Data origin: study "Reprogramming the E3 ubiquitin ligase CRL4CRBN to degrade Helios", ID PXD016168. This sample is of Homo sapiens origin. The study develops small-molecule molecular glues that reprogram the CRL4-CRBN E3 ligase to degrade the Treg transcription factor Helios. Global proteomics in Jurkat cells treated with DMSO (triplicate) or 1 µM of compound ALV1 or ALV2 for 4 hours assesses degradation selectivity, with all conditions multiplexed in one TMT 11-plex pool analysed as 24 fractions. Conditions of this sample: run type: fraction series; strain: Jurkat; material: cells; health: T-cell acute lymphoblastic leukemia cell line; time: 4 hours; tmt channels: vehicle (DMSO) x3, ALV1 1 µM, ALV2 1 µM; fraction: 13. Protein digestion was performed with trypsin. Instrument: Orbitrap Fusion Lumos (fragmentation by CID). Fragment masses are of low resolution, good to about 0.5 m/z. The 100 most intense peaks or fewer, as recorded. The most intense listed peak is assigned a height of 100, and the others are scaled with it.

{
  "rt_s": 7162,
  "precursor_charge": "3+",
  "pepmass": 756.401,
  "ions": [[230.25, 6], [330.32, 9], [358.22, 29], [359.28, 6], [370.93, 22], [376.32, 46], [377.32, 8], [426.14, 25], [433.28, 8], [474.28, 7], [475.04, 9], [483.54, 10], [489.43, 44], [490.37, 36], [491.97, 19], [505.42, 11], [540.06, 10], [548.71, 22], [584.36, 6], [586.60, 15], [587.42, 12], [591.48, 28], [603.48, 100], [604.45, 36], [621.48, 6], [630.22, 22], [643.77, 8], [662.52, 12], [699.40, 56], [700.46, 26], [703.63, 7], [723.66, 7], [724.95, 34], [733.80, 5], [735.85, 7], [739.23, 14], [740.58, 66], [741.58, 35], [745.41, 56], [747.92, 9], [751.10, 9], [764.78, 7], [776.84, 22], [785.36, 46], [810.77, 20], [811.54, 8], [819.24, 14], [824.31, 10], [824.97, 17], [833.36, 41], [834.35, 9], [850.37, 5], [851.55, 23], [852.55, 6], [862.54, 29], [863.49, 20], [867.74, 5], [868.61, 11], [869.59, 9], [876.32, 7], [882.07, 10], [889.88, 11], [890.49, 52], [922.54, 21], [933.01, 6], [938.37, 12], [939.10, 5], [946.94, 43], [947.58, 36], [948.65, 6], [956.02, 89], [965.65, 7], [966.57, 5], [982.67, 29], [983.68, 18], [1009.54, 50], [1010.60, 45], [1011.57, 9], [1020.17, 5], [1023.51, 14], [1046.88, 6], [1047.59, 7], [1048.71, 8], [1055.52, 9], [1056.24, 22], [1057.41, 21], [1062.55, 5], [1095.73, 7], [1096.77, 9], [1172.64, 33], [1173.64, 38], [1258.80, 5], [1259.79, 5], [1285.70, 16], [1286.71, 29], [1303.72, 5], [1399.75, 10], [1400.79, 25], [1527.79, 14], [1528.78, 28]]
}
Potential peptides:
1. [TMT6plex]-QPEDYFYLNQHNLK[TMT6plex] | confident, 99%
PTMs: a TMT 6/10/11-plex tag on the N-terminus and a TMT 6/10/11-plex tag on K14
Molecular formula: C99[13C]8H157N23[15N]2O29
Monoisotopic mass: 2266.1788 Da
Share of listed intensity explained: 48%
Bond coverage: 12 of 13
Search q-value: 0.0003
From protein: Unconventional myosin-IXb (MYO9B, Q13459)
Protein positions: 357-370
Fragment ions:
a(1) 330.32
b(1) 358.22
y(4) 2+ 370.93
y(1) 376.32
y(1) isotope 377.32
y(2) 489.43
y(6) 2+ 491.97
b(6) 2+ 505.42
y(7) 2+ 548.71
b(3) 584.36
y(3) 603.48
y(3) isotope 604.45
y(8) 2+ 630.22
b(4) 699.40
y(9) 2+ 703.63
y(4) 740.58
y(4) isotope 741.58
y(10) 2+ 785.36
b(11) 2+ 833.36
y(5)-NH3 851.55
y(5)-NH3 isotope 852.55
b(5) 862.54
b(5) isotope 863.49
y(5) 868.61
b(12) 2+ 889.88
b(13) 2+ 946.94
y(6)-NH3 965.65
y(6)-NH3 isotope 966.57
y(6) 982.67
y(6) isotope 983.68
b(6) 1009.54
y(7) 1095.73
b(7) 1172.64
y(8) 1258.80
b(8) 1285.70
b(9) 1399.75
b(10) 1527.79